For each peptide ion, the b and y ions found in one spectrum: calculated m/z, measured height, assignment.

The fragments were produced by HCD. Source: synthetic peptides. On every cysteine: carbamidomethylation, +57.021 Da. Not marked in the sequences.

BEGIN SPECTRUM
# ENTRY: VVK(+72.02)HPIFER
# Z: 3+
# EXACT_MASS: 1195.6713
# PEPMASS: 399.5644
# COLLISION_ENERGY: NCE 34
peak  mz  RA  ion
1  661.367  100  y5
2  175.119  29  y1
3  451.230  21  y3
4  798.426  20  y6
5  564.314  14  y4
6  399.716  10  y6²⁺
7  331.187  6  y5²⁺
8  499.775  3  y7²⁺
9  304.162  3  y2
10  399.260  3  b3
11  199.144  2  b2
12  998.542  2  y7
13  549.309  1  y8²⁺
14  226.119  1  y3²⁺
15  536.319  1  b4
END SPECTRUM

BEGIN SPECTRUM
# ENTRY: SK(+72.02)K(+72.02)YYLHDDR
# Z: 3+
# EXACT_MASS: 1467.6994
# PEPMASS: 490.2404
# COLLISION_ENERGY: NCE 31
peak  mz  RA  ion
1  591.283  100  y8²⁺
2  290.146  72  y2
3  542.232  71  y4
4  491.225  67  y7²⁺
5  271.620  54  y4²⁺
6  655.316  53  y5
7  818.379  48  y6
8  175.119  47  y1
9  288.155  38  b2
10  405.173  36  y3
11  409.693  28  y6²⁺
12  488.271  25  b3
13  328.162  23  y5²⁺
14  981.442  19  y7
15  691.341  10  y9²⁺
16  651.335  8  b4
17  814.398  3  b5
18  326.171  2  b4²⁺
19  1181.559  1  y8
20  590.288  1  b8²⁺
END SPECTRUM

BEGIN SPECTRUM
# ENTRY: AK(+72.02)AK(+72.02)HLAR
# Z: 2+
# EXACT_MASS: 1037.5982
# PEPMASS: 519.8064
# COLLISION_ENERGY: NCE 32
peak  mz  RA  ion
1  767.452  100  y6
2  272.160  37  b2
3  496.299  30  y4
4  696.415  26  y5
5  484.288  24  y7²⁺
6  359.240  16  y3
7  175.119  15  y1
8  246.156  14  y2
9  384.230  13  y6²⁺
10  343.198  12  b3
11  680.373  4  b5
12  864.494  3  b7
13  348.711  3  y5²⁺
14  248.653  2  y4²⁺
15  543.314  2  b4
16  967.568  1  y7
END SPECTRUM

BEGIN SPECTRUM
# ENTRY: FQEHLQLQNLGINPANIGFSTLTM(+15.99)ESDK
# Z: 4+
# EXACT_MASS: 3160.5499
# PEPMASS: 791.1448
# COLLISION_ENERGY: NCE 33
peak  mz  RA  ion
1  1231.551  100  y11
2  726.297  74  y6
3  783.378  57  b6
4  1027.461  49  y9
5  896.462  37  b7
6  654.838  36  b11²⁺
7  940.429  35  y8
8  1024.521  33  b8
9  1138.564  33  b9
10  626.328  32  b10²⁺
11  839.382  31  y7
12  655.320  31  b5
13  1308.670  30  b11
14  569.786  28  b9²⁺
15  512.764  28  b8²⁺
16  1421.754  25  b12
17  768.402  24  b13²⁺
18  1174.530  24  y10
19  1251.648  24  b10
20  147.113  23  y1
21  1535.797  23  b13
22  1458.678  18  y13
23  349.172  13  y3
24  625.250  13  y5
25  1344.635  10  y12
26  478.214  9  y4
27  262.140  8  y2
END SPECTRUM

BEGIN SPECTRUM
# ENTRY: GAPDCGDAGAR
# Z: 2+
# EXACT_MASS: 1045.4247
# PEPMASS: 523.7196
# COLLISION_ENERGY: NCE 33
peak  mz  RA  ion
1  303.178  100  y3
2  546.263  92  y6
3  175.119  44  y1
4  129.066  14  b2
5  489.242  7  y5
6  246.156  6  y2
7  245.124  4  y5²⁺
8  341.146  4  b4
9  226.119  2  b3
END SPECTRUM

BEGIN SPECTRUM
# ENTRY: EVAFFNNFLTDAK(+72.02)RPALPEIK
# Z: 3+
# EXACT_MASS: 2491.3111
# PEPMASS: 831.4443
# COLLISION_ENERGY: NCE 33
peak  mz  RA  ion
1  486.292  100  y4
2  229.118  79  b2
3  260.197  56  y2
4  1410.795  55  y12
5  1023.555  54  y17²⁺
6  950.020  53  y16²⁺
7  300.155  50  b3
8  762.443  44  y13²⁺
9  705.901  39  y12²⁺
10  1194.720  34  y10
11  147.113  33  y1
12  1523.879  32  y13
13  892.999  26  y15²⁺
14  1309.747  26  y11
15  767.466  26  y7
16  835.977  21  y14²⁺
17  1132.607  20  y19²⁺
18  923.567  20  y8
19  597.864  15  y10²⁺
20  1097.089  13  y18²⁺
21  1670.948  10  y14
22  447.224  10  b4
23  655.377  8  y11²⁺
24  599.376  6  y5
25  1123.683  5  y9
26  462.287  4  y8²⁺
END SPECTRUM

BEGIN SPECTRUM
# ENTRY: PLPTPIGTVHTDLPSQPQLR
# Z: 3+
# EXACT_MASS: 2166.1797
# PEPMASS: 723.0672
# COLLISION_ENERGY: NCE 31
peak  mz  RA  ion
1  211.144  100  b2
2  879.979  85  y16²⁺
3  825.458  52  y7
4  513.314  39  y4
5  979.029  31  y18²⁺
6  175.119  30  y1
7  413.233  27  y7²⁺
8  1291.675  25  y11
9  1154.616  20  y10
10  774.910  19  y14²⁺
11  930.502  18  y17²⁺
12  728.405  17  y6
13  720.398  13  b14²⁺
14  831.452  11  y15²⁺
15  938.542  9  y8
16  308.197  9  b3
17  409.245  8  b4
18  1053.569  7  y9
19  746.399  6  y13²⁺
20  1342.737  6  b13
21  288.203  5  y2
22  827.944  5  b16²⁺
23  1390.744  4  y12
24  527.288  4  y9²⁺
25  1661.897  2  y15
26  1035.571  2  y19²⁺
27  777.451  2  b8
28  1491.791  2  y13
29  257.161  2  y4²⁺
30  641.373  1  y5
31  506.297  1  b5
32  1758.950  1  y16
END SPECTRUM

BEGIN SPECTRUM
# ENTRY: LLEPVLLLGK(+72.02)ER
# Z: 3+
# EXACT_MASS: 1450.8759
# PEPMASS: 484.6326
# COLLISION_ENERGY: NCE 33
peak  mz  RA  ion
1  561.299  100  y4
2  674.383  63  y5
3  787.467  18  y6
4  227.175  16  b2
5  665.423  16  b6
6  552.339  15  b5
7  175.119  12  y1
8  504.278  8  y3
9  356.218  7  b3
10  900.551  7  y7
11  304.162  5  y2
12  337.695  5  y5²⁺
13  778.507  4  b7
14  453.271  4  b4
15  999.620  1  y8
16  281.153  1  y4²⁺
17  252.642  1  y3²⁺
END SPECTRUM

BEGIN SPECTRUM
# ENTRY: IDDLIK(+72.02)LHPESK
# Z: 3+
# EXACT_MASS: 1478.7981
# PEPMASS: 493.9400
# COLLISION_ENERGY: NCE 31
peak  mz  RA  ion
1  460.240  100  y4
2  344.145  78  b3
3  910.499  74  y7
4  229.118  69  b2
5  234.145  56  y2
6  512.295  44  y8²⁺
7  710.383  43  y6
8  683.864  37  y11²⁺
9  597.299  34  y5
10  1023.583  26  y8
11  455.753  19  y7²⁺
12  626.351  19  y10²⁺
13  147.113  18  y1
14  457.229  15  b4
15  363.187  12  y3
16  568.837  10  y9²⁺
17  770.429  5  b6
18  1136.667  4  y9
19  667.354  3  b11²⁺
20  299.153  2  y5²⁺
21  355.695  2  y6²⁺
22  559.316  1  b9²⁺
23  570.313  1  b5
24  1020.572  1  b8
END SPECTRUM

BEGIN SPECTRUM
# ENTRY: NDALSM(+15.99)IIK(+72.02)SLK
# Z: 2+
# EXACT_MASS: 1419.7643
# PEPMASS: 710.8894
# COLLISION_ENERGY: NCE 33
peak  mz  RA  ion
1  147.113  100  y1
2  347.229  76  y3
3  301.114  64  b3
4  230.077  53  b2
5  1007.581  34  y8
6  260.197  24  y2
7  547.345  24  y4
8  596.354  23  y10²⁺
9  1120.665  21  y9
10  660.429  16  y5
END SPECTRUM

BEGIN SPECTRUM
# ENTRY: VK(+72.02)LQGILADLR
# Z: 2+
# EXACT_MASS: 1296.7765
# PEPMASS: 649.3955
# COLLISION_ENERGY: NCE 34
peak  mz  RA  ion
1  998.599  100  y9
2  300.192  60  b2
3  288.203  57  y2
4  885.515  50  y8
5  757.457  47  y7
6  175.119  22  y1
7  587.351  17  y5
8  413.276  13  b3
9  474.267  5  y4
10  700.435  5  y6
11  403.230  4  y3
12  1198.715  3  y10
13  599.861  1  y10²⁺
14  443.261  1  y8²⁺
END SPECTRUM

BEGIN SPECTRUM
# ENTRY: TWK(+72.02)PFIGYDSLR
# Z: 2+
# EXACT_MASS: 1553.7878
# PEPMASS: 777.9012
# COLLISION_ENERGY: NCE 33
peak  mz  RA  ion
1  1067.552  100  y9
2  710.347  13  y6
3  375.235  12  y3
4  1267.668  11  y10
5  175.119  10  y1
6  488.250  9  b3
7  288.134  9  b2
8  970.499  7  y8
9  823.431  6  y7
10  634.338  4  y10²⁺
11  534.280  3  y9²⁺
12  288.203  3  y2
13  653.325  1  y5
14  490.262  1  y4
END SPECTRUM